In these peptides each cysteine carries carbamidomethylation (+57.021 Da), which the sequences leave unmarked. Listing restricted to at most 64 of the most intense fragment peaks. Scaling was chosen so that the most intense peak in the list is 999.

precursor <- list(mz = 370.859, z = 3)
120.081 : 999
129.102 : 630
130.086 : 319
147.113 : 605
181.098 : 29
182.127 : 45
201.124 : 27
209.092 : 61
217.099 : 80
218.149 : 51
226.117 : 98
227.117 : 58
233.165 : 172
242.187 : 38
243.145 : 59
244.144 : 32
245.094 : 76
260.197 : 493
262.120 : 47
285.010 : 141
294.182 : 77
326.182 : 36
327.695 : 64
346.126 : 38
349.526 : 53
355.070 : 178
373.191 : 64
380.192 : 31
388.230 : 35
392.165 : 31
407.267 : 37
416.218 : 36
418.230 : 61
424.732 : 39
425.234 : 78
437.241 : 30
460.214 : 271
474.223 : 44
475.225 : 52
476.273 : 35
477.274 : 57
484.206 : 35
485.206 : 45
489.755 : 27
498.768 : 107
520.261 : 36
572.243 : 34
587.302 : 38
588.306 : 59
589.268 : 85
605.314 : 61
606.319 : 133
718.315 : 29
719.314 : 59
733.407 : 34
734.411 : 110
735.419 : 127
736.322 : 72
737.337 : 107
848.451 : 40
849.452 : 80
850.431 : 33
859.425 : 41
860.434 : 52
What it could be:
#1 SRTDPM[Oxidation]FLK, 99%
PTMs: oxidation on M6; Theoretical neutral mass: 1109.5539 Da; Protein match: Mitochondrial escape protein 2 (YME2, P32843); Protein's organism: Saccharomyces cerevisiae; Neutral mass: 1109.555 Da
Peak labels: 147.113: y1+ +K, 260.197: y2+ +L, 407.267: y3+ +F, 326.182: y5++ +PM[Oxidation], 244.144: b2+ +SR, 460.214: b4+ +TD, 129.102: y1-H2O+, 130.086: y1-NH3+, 242.187: y2-H2O+, 294.182: y5-CH4SO++, 227.117: b2-NH3+, 474.223: b8-NH3++, 349.526: p-CH4SO+++, 217.099: int. PM[Oxidation]-CO, 245.094: int. PM[Oxidation], 392.165: int. PM[Oxidation]F, 120.081: F immonium

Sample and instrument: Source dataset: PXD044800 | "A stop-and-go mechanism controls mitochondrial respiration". Sampled organism(s): Saccharomyces cerevisiae. Recorded for this sample: material: mitochondria. enzyme=trypsin. Instrument of acquisition: Orbitrap Exploris 480.